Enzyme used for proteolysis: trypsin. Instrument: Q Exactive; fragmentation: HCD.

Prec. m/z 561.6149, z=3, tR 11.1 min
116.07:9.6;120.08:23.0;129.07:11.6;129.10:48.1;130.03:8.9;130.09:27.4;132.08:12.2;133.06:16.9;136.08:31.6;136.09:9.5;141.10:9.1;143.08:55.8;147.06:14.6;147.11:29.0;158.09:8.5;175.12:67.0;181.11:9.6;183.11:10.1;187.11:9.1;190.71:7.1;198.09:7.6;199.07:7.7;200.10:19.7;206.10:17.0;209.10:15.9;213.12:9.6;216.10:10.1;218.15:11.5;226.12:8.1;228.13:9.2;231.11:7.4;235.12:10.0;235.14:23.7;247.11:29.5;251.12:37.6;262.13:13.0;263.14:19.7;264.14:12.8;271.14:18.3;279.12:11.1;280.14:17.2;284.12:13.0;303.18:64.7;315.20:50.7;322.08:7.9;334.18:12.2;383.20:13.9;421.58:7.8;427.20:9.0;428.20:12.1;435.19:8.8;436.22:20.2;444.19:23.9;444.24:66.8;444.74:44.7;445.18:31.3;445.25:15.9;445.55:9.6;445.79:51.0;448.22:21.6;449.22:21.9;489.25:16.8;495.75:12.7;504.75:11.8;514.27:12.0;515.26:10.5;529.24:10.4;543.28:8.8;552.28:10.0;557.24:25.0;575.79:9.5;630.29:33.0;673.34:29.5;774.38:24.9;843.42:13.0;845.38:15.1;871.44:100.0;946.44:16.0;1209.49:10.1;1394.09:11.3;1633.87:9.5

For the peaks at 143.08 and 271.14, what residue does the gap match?
It works out to 128.06, which fits glutamine (Q) (residue mass 128.06).

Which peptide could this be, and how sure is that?
AAQYVAAHPGEVC(pam)PAK
Estimated confidence: 90%
Alternative assignments: -

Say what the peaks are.
871.44 = y8 | 143.08 = b2 | 315.20 = y3 | 129.10 = y1-H2O | 136.08 = Imm-Y | 147.11 = y1 | 130.09 = y1-NH3 | 557.24 = internal PGEVC(pam) | 774.38 = y7 | 436.22 = y8++ | 271.14 = b3 | 280.14 = internal AAH | 489.25 = y4 | 383.20 = internal PGEV | 284.12 = internal PGE | 495.75 = y9-H2O++ | 334.18 = internal YVA | 504.75 = y9++ | 218.15 = y2 | 515.26 = b5-H2O | 575.79 = y11++

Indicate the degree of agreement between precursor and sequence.
Theory gives m/z 561.6155; the error is then -1.0 ppm.

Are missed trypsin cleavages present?
Zero missed sites.

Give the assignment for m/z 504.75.
m/z 504.75 represents y9++, namely the last 9 residues (HPGEVCPAK), charge 2+.